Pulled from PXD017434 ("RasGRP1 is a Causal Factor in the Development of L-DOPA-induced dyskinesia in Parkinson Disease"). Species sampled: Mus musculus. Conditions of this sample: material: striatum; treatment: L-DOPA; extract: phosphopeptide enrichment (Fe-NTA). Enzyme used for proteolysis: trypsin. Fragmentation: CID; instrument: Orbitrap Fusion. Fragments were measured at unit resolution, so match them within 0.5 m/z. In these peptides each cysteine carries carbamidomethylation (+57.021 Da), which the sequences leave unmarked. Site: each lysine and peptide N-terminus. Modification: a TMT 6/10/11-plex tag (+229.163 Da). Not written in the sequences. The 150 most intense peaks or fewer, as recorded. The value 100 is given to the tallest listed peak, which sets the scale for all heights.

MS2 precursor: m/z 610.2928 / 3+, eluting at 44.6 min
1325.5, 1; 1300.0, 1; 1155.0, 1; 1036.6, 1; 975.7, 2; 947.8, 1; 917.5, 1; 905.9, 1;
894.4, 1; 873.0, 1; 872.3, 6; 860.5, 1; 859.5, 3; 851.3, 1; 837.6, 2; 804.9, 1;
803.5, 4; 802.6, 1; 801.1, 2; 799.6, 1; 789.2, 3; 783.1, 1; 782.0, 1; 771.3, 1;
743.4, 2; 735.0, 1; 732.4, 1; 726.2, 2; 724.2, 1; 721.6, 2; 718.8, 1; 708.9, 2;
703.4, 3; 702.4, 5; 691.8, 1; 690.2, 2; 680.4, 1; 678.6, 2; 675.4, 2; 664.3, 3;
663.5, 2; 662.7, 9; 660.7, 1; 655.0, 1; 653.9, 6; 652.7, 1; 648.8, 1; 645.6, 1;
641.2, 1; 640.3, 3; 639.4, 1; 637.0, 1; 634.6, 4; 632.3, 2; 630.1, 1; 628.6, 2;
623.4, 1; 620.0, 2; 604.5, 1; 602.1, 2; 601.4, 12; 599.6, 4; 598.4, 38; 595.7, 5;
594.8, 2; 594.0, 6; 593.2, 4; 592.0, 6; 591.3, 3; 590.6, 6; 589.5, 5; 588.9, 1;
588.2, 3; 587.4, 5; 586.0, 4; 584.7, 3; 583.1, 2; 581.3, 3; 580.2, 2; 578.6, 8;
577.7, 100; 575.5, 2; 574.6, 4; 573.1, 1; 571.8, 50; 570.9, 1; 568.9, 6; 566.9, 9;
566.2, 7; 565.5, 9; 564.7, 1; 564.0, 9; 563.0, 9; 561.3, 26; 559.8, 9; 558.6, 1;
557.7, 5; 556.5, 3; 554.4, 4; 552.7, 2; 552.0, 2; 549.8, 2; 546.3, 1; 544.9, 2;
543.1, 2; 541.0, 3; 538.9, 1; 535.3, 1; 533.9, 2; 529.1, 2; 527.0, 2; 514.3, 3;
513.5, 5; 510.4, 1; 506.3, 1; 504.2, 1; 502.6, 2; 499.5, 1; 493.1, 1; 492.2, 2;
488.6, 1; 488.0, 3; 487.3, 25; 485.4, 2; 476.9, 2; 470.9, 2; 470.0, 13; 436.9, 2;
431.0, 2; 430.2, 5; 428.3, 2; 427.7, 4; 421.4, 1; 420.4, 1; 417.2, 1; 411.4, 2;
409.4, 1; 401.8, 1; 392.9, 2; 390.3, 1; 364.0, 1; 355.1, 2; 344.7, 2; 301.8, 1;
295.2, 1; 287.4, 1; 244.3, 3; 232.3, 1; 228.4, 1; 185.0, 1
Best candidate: TGSVQTS[Phospho]PSSTPGTGR (95%)
Chemical formula: C68[13C]4H123N21[15N]O31P; Theoretical neutral mass: 1827.8567 Da; Error: -0.1 ppm; Bonds covered: 4 of 15; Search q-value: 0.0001; Protein: Regulating synaptic membrane exocytosis protein 2 (Rims2, Q9EQZ7); Position in protein: 1089-1104; Species: Mus musculus; Neutral mass: 1827.857 Da
Ions assigned: 244.3 is y5^2; 430.2 is y9^2; 487.3 is y5; 662.7 is b11-H2O^2; 702.4 is b5; 703.4 is b5 isotope; 803.5 is b6; 859.5 is y9; 860.5 is y9 isotope; 872.3 is b7-H3PO4